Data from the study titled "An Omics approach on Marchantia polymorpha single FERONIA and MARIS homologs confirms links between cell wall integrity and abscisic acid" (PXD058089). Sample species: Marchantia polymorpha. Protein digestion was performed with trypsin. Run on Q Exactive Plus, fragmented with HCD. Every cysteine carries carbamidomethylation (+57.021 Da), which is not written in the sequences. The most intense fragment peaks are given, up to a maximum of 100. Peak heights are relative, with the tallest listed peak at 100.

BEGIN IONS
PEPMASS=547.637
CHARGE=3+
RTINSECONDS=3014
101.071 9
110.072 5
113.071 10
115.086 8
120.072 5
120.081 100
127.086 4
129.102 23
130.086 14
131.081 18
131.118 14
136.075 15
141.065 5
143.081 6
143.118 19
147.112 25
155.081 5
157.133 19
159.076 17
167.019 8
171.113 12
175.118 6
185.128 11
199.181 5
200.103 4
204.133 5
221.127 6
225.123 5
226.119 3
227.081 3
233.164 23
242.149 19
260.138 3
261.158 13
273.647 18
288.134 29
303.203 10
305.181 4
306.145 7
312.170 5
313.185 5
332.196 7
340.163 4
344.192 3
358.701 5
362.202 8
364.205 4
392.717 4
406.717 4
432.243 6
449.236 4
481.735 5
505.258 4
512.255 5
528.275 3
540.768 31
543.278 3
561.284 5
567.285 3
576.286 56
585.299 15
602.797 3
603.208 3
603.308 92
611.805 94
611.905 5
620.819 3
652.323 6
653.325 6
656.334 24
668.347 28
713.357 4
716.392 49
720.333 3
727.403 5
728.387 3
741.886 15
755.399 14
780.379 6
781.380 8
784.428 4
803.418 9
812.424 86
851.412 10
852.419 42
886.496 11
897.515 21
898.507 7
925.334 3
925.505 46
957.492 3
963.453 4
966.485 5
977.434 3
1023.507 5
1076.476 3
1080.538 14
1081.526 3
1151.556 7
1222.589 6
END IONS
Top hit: IREGEAVGIIGPSGTGK
Reliability: almost certain, 99%
Not ruled out: nothing close
Modified residues: none
Molecular formula: C70H121N21O24
Monoisotopic mass: 1639.8893 Da
Share of listed intensity explained: 36%
Backbone bonds with an ion: 12 of 16
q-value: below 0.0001
Observed mass: 1639.889 Da
Annotated peaks: 603.308 (y7) | 812.424 (b8) | 716.392 (y8) | 925.505 (b9) | 147.112 (y1) | 656.334 (b6) | 129.102 (y1-H2O) | 897.515 (a9) | 273.647 (y6++) | 585.299 (b5) | 755.399 (b7) | 130.086 (y1-NH3) | 886.496 (y10) | 362.202 (y4) | 727.403 (a7) | 358.701 (y8++) | 204.133 (y2) | 225.123 (y5++) | 127.086 (b2-NH3++) | 305.181 (y3) | 406.717 (b8++) | 784.428 (a8) | 449.236 (y5) | 528.275 (y6-H2O) | 344.192 (y4-H2O) | 567.285 (b5-H2O)
Probable co-eluting peptide: GTFLAAGGYNKEEGVK/3 at m/z 547.61, with 159.076 (b2) | 303.203 (y3) | 306.145 (b3) | 432.243 (y4) | 561.284 (y5) | 803.418 (y7) | 966.485 (y8) | 1023.507 (y9) | 1080.538 (b11)